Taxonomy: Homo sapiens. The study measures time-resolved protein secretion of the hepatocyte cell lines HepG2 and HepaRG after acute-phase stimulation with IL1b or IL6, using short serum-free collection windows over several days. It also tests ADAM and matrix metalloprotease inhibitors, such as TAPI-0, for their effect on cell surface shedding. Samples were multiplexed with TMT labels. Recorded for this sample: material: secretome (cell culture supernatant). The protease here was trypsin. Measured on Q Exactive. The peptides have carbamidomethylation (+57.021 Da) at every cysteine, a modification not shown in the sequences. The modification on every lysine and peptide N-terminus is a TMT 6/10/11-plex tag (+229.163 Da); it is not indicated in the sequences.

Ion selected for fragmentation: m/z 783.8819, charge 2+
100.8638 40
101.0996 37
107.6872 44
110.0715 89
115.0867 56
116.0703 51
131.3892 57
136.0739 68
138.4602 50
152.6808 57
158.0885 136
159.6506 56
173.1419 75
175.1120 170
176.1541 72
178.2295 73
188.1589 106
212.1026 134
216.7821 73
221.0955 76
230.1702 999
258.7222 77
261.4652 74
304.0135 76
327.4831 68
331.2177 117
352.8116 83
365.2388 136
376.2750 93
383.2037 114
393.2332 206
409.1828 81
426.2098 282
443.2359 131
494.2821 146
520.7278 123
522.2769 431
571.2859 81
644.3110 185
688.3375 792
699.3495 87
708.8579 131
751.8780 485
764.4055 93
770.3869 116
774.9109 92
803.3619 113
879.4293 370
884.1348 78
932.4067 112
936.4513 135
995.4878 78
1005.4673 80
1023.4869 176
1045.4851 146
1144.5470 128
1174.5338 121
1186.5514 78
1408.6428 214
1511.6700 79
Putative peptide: YEIEDGSTPNGR
Reliability: 99%
Mods: only the fixed ones | Chemical formula: C63[13C]4H104N17[15N]O25 | Calculated monoisotopic mass: 1565.7525 Da | Matched intensity: 54% | Backbone bonds with an ion: 8 of 11 | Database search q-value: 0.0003 | Protein: Laminin subunit alpha-3 (LAMA3, Q16787)
Identified fragments: 230.1702 -> tag ion, 688.3375 -> y7, 522.2769 -> b2, 879.4293 -> b5, 426.2098 -> y4-NH3, 393.2332 -> b1, 1023.4869 -> b7, 1045.4851 -> y10, 494.2821 -> a2, 365.2388 -> a1, 936.4513 -> b6, 212.1026 -> int(PN), 443.2359 -> y4, 1174.5338 -> y11, 803.3619 -> y8, 932.4067 -> y9, 764.4055 -> b4, 1005.4673 -> b7-H2O, 995.4878 -> a7, 136.0739 -> Imm-Y